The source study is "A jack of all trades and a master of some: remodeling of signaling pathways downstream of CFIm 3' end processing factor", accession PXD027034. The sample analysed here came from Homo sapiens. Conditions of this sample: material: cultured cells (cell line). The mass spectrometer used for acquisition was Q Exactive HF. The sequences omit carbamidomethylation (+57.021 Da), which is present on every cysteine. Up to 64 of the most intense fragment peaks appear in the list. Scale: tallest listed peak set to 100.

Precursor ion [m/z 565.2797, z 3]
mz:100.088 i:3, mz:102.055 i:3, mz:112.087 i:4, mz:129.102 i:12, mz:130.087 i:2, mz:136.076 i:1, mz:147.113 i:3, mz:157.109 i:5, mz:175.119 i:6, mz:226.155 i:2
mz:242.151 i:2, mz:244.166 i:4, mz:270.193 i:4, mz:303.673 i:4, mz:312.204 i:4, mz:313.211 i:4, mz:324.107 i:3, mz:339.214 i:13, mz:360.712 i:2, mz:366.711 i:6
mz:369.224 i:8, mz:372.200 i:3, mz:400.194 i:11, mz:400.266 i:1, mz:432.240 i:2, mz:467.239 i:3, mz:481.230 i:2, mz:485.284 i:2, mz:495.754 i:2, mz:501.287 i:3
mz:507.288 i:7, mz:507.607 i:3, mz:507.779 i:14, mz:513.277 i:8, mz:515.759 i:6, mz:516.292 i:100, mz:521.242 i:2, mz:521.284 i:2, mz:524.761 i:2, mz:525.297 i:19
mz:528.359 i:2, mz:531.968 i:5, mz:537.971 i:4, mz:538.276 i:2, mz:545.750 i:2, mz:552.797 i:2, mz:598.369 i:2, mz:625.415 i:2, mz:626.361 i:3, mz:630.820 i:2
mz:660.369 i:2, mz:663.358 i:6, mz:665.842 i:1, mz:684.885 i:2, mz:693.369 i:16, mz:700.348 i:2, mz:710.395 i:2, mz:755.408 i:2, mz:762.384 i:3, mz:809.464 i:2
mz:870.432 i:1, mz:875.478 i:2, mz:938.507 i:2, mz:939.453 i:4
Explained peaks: -
Peptide: none found
Neutral mass: 1692.817 Da